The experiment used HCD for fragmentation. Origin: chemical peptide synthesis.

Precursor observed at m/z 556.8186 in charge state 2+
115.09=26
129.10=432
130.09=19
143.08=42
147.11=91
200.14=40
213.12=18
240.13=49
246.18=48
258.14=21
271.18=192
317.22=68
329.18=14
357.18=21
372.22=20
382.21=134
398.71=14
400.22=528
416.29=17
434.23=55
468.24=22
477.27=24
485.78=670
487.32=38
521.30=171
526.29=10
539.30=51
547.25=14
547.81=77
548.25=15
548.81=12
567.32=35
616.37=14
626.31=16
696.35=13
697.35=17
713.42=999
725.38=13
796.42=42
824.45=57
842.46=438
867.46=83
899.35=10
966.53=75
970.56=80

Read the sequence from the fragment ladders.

The precursor at m/z 556.8186 with charge 2+ has a neutral mass of 1111.623 Da.

y series | from C-terminus | start H2O + H+ (19.018):
y1 147.11: +128.09 = K
y2 246.18: +99.07 = V
y3 317.22: +71.04 = A
y4 416.29: +99.07 = V
y5 487.32: +71.03 = A
y6 616.37: +129.05 = E
y7 713.42: +97.05 = P
y8 842.46: +129.04 = E
y9 970.56: +128.10 = K
From the final y ion to the whole peptide (MH+): 142.07 = tentatively A + A

The b series goes from the N-terminus, and its starting value is a proton (1.007):
b2 143.08: +142.07 = tentatively A + A
b3 271.18: +128.10 = K
b4 400.22: +129.04 = E
b6 626.31: +226.09 = a gap, perhaps E + P
b7 697.35: +71.04 = A
b8 796.42: +99.07 = V
b9 867.46: +71.04 = A
b10 966.53: +99.07 = V
Mass difference, last b ion to MH+ minus H2O: 128.09 = K

That gives [142.07 Da]KEPEAVAVK; these steps do not settle the rest.

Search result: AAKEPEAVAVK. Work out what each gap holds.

Gap 142.07 -> AA (142.074)
The peptide's calculated mass is 1111.624 Da.

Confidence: 99%
Fragment assignments: y1 = 147.11, y2 = 246.18, y3 = 317.22, y4 = 416.29, y5 = 487.32, y6 = 616.37, y7 = 713.42, y8 = 842.46, y9 = 970.56, y9^2 = 485.78, y10^2 = 521.30, b2 = 143.08, b3 = 271.18, b4 = 400.22, b6 = 626.31, b7 = 697.35, b8 = 796.42, b8^2 = 398.71, b9 = 867.46, b9^2 = 434.23, b10 = 966.53, y1-H2O = 129.10, y1-NH3 = 130.09, y8-H2O = 824.45, y9-NH3^2 = 477.27, b4-H2O = 382.21, b5-H2O^2 = 240.13, a2 = 115.09, a4 = 372.22, p-H2O^2 = 547.81, int(AK) = 200.14, int(KE) = 258.14, int(AKE) = 329.18, int(PEAVA) = 468.24, int(PEAVAV) = 567.32